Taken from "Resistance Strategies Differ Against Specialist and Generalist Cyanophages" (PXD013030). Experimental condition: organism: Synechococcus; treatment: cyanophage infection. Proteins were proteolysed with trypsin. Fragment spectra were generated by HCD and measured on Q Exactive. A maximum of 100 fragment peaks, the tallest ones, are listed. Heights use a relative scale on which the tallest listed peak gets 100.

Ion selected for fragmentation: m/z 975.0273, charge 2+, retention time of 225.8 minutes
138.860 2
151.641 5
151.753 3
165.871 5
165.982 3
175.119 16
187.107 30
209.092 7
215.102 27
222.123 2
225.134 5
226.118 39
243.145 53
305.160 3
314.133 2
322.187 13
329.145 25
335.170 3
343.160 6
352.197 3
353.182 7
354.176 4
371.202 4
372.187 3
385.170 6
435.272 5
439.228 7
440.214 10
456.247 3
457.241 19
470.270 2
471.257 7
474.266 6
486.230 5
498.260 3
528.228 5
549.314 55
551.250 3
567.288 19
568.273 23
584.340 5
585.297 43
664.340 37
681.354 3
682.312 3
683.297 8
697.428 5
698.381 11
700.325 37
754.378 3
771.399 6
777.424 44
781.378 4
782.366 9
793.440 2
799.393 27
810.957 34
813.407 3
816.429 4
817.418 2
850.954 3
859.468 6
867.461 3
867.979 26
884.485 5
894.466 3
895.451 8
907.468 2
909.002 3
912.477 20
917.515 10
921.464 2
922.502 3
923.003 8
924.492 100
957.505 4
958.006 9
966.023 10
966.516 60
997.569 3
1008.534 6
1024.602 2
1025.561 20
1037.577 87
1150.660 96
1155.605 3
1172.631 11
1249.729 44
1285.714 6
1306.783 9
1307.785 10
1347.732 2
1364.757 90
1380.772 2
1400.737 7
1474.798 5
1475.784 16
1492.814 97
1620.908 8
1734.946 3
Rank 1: DVNKQDVLLFIDNIFR - 0.99
Modifications: none
Elemental formula: C89H141N23O26
Intensity explained: 87%
Bonds covered: 15 of 15
Order not shown by the fragments: none
Annotation:
* 175.12 = y1
* 322.19 = y2
* 435.27 = y3
* 549.31 = y4
* 664.34 = y5
* 777.42 = y6
* 924.49 = y7
* 1037.58 = y8
* 1150.66 = y9
* 1249.73 = y10
* 1364.76 = y11
* 1492.81 = y12
* 1620.91 = y13
* 810.96 = y13^2+
* 1734.95 = y14
* 867.98 = y14^2+
* 917.52 = y15^2+
* 215.10 = b2
* 329.15 = b3
* 457.24 = b4
* 585.30 = b5
* 700.33 = b6
* 799.39 = b7
* 912.48 = b8
* 1025.56 = b9
* 1172.63 = b10
* 1285.71 = b11
* 1400.74 = b12
* 305.16 = y2-17
* 907.47 = y7-17
* 1347.73 = y11-17
* 1474.80 = y12-18
* 1475.78 = y12-17
* 859.47 = y14-17^2+
* 909.00 = y15-17^2+
* 439.23 = b4-18
* 440.21 = b4-17
* 567.29 = b5-18
* 568.27 = b5-17
* 682.31 = b6-18
* 683.30 = b6-17
* 781.38 = b7-18
* 782.37 = b7-17
* 894.47 = b8-18
* 895.45 = b8-17
* 1008.53 = b9-17
* 1155.61 = b10-17
* 187.11 = a2
* 771.40 = a7
* 884.49 = a8
* 997.57 = a9
* 966.02 = p-18^2+
* 966.52 = p-17^2+
* 243.15 = int NK
* 343.16 = int QDV
* 371.20 = int NKQ
* 372.19 = int KQD
* 456.25 = int QDVL
* 470.27 = int VNKQ
* 471.26 = int KQDV
* 486.23 = int NKQD